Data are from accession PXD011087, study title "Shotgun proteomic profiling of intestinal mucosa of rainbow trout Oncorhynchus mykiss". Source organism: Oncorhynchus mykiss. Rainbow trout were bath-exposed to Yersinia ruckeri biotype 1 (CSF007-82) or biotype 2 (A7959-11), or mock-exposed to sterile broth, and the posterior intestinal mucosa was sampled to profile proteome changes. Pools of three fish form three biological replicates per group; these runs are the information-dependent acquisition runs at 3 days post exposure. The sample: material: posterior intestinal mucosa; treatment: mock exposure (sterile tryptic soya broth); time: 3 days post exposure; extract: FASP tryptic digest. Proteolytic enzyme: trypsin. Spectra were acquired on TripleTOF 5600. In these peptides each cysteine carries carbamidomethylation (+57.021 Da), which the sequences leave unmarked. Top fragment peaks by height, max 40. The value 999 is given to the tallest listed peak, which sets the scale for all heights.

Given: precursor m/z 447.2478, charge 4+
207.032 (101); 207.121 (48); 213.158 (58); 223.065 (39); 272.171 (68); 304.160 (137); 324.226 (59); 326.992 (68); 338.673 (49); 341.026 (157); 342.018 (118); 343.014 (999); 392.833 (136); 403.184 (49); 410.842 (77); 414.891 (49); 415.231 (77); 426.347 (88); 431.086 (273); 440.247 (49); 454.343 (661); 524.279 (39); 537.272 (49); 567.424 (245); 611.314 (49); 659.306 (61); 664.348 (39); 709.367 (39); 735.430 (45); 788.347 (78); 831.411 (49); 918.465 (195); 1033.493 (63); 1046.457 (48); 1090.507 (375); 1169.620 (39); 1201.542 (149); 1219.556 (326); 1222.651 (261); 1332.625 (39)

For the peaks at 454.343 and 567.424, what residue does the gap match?
With a residue mass of 113.084, leucine or isoleucine (L/I) matches the gap of 113.081.

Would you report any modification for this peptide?
None.

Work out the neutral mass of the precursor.
It is 1784.962 Da, since (m/z − 1.00728) × 4 gives that value.

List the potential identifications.
KLVILEGDLERSEER
How sure: near certain, 99%

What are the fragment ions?
213.158 is LV internal | 304.160 is y2 | 324.226 is b3-NH3 | 338.673 is y5^2 | 426.347 is a4 | 454.343 is b4 | 567.424 is b5 | 659.306 is y5-NH3 | 788.347 is y6-NH3 | 918.465 is y7 | 1033.493 is y8 | 1090.507 is y9 | 1201.542 is y10-H2O | 1219.556 is y10 | 1332.625 is y11

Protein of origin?
Tropomyosin 2 (beta) (tpm2, A0A8C7PGQ9), residues 205 to 219; number of other genes with the same peptide: 1.